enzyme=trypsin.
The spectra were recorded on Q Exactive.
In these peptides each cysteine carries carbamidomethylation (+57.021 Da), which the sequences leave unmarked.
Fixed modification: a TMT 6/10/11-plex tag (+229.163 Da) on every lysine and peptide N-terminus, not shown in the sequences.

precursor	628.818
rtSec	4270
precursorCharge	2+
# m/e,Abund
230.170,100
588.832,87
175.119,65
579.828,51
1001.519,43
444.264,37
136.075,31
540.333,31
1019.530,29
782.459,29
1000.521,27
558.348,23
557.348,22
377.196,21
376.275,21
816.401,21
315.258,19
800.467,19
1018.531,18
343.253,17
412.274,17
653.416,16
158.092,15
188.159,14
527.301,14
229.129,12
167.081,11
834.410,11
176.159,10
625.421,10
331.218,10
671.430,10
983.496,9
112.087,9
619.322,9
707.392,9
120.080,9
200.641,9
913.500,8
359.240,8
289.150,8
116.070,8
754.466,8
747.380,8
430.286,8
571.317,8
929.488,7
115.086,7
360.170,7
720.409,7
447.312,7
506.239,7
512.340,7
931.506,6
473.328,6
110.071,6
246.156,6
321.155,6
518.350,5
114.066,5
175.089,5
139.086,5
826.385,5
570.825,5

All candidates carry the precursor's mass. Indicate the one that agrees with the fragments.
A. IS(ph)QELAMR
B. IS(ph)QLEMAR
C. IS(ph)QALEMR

Selected: B, IS(ph)QLEMAR.

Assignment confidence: very high, 99%
Identified fragments: 112.087 -> imm R-NH3, 158.092 -> y1-NH3, 175.119 -> y1, 229.129 -> y2-NH3, 230.170 -> cleaved tag, 246.156 -> y2, 315.258 -> a1, 343.253 -> b1, 360.170 -> y3-NH3, 377.196 -> y3, 412.274 -> b2-H3PO4, 506.239 -> y4, 540.333 -> b3-H3PO4, 579.828 -> prec-H3PO4(2+), 619.322 -> y5, 653.416 -> b4-H3PO4, 747.380 -> y6, 782.459 -> b5-H3PO4, 816.401 -> y7-H3PO4, 913.500 -> b6-H3PO4